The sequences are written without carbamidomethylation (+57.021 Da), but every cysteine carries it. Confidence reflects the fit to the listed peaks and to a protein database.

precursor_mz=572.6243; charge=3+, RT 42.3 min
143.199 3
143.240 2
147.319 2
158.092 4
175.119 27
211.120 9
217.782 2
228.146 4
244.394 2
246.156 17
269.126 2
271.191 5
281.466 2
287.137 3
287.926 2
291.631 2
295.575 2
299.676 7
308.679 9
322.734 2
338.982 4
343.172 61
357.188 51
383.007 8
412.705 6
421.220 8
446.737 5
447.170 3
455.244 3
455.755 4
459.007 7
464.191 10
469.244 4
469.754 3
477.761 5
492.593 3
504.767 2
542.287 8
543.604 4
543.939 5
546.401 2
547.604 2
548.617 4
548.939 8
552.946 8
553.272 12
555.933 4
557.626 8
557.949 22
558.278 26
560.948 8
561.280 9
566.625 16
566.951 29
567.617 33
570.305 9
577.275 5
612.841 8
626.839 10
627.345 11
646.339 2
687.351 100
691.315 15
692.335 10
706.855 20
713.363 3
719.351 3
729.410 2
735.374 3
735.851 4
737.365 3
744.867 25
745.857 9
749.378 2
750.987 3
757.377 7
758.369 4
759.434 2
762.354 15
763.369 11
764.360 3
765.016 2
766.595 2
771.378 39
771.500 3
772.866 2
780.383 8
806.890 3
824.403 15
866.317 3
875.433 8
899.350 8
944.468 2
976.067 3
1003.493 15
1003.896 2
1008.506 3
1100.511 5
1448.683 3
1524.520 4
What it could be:
1. ARDVRDQLANLCER - 0.99
Elemental formula: C68H118N26O24S
Precursor error: -1.3 ppm
Bond coverage: 11 of 13
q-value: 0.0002
Organism: Schizosaccharomyces pombe
Assignments:
  175.119 y1
  464.191 y3
  577.275 y4
  691.315 y5
  762.354 y6
  875.433 y7
  1003.493 y8
  687.351 y11²⁺
  744.867 y12²⁺
  228.146 b2
  343.172 b3
  299.676 b5²⁺
  713.363 b6
  357.188 b6²⁺
  421.220 b7²⁺
  477.761 b8²⁺
  570.305 b10²⁺
  626.839 b11²⁺
  706.855 b12²⁺
  771.378 b13²⁺
  158.092 y1-NH3
  287.137 y2-NH3
  447.170 y3-NH3
  1100.511 y9-H2O
  735.851 y12-H2O²⁺
  211.120 b2-NH3
  824.403 b7-NH3
  412.705 b7-NH3²⁺
  469.244 b8-NH3²⁺
  1008.506 b9-NH3
  504.767 b9-NH3²⁺
  566.625 precursor-H2O³⁺
  566.951 precursor-NH3³⁺
  627.345 b11²⁺ iso1

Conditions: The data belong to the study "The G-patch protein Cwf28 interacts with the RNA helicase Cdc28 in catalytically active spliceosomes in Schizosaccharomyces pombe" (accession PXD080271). Sample: Schizosaccharomyces pombe. Conditions of this sample: strain: h- cwf28-TAP::KanMX4; genotype: Cwf28 C-terminally TAP-tagged; material: tandem affinity purification eluate from cells; treatment: bait: Cwf28-TAP; medium: YE + 5S, 32 °C; extract: tandem affinity purification, tryptic digest. Digested with trypsin. Instrument and fragmentation method: LTQ Orbitrap Elite, HCD.